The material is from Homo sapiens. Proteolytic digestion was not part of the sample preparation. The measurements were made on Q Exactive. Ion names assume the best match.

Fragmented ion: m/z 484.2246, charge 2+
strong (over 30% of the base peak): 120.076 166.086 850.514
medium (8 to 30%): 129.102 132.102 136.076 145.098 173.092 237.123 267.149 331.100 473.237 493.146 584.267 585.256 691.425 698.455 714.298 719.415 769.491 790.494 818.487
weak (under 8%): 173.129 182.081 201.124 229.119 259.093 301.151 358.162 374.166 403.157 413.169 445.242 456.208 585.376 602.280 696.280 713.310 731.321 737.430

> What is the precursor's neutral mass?
Neutral mass = 2 × (m/z − 1.00728) = 966.435 Da.

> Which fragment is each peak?
y1 (166.086) | y2 (237.123) | b2 (173.092) | b4 (374.166) | b5 (473.237) | b6 (602.280) | b7 (731.321) | b5-NH3 (456.208) | b6-H2O (584.267) | b6-NH3 (585.256) | b7-H2O (713.310) | b7-NH3 (714.298) | a2 (145.098) | a5 (445.242) | internal SNV (301.151) | internal VEE (358.162)

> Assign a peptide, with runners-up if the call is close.
TASNVEEAF
ID confidence: 99%

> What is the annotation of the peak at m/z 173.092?
m/z 173.092 is b2: the first 2 residues (TA), charge 1+.

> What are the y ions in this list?
y1 and y2.

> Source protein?
Ras-related protein Rab-2A (RAB2A, P61019), residues 152 to 160.